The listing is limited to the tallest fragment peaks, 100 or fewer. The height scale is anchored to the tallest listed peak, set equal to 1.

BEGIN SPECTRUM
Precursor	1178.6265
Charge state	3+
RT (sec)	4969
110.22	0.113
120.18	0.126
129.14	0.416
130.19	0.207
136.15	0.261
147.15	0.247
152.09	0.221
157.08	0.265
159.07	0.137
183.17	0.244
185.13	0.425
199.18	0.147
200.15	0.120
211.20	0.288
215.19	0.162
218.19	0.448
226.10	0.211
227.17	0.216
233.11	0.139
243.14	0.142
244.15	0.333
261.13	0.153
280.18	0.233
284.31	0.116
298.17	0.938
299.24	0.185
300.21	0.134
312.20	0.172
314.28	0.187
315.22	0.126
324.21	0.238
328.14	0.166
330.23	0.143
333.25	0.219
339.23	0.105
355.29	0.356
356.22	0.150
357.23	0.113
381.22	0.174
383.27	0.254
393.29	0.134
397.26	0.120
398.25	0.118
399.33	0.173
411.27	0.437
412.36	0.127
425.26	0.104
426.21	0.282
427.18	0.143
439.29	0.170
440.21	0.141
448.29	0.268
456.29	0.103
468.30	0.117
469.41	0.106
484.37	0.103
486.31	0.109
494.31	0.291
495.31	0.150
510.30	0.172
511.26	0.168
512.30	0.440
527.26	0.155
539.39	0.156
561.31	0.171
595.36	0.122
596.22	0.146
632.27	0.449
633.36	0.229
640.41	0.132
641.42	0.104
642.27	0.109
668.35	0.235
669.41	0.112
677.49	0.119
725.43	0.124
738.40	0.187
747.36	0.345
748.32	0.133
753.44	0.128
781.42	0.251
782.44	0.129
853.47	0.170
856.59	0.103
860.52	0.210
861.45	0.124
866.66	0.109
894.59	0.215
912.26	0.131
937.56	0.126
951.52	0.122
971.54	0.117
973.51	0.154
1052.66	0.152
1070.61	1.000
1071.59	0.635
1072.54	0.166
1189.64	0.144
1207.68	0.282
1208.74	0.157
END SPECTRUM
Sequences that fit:
- SPLLTPEKAIELLGTMQGGYNIHPLIDALDDAK: 0.99
Formula: C158H257N39O50S; Calculated monoisotopic mass: 3532.8487 Da; Mass error: +2.5 ppm; Explained intensity: 49%; Bonds covered: 18 of 32; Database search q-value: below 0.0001; Protein match: Aconitate hydratase B (acnB, P36683); Species: Escherichia coli; Neutral mass: 3532.858 Da; Order not shown by the fragments: S1-P2, P6-E7, K8-A9, I10-Q17, G18-I22
Ions assigned: y10 (1070.61) | b3 (298.17) | y10 isotope (1071.59) | y6 (632.27) | y2 (218.19) | b5 (512.30) | b4 (411.27) | b2 (185.13) | y1-H2O (129.14) | y7 (747.36) | b5-H2O (494.31) | y11 (1207.68) | y4 (448.29) | a2 (157.08) | imm Y (136.15) | a4 (383.27) | y1 (147.15) | b3-H2O (280.18) | y6 isotope (633.36) | y3 (333.25) | y8 (860.52) | b7 (738.40) | y5 (561.31) | y11 isotope (1208.74) | y9 (973.51) | y11-H2O (1189.64) | b4-H2O (393.29) | y7 isotope (748.32) | b17 2+ (912.26) | b4 isotope (412.36) | b9 (937.56) | y8 isotope (861.45) | a5 (484.37) | y16 2+ (856.59)

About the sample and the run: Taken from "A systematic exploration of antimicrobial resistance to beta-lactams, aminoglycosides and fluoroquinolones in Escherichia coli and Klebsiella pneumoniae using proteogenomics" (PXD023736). Sample source (organism): Escherichia coli. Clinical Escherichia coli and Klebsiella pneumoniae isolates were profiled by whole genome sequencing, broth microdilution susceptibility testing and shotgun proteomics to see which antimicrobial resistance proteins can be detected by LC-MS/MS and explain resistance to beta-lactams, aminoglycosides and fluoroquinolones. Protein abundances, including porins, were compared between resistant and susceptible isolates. Experimental condition: material: cell pellet; medium: Mueller-Hinton II broth; time: overnight culture. Proteins were proteolysed with trypsin. Which instrument and fragmentation? Orbitrap Fusion Lumos and HCD. The fragment scans are low resolution (about ±0.5 m/z).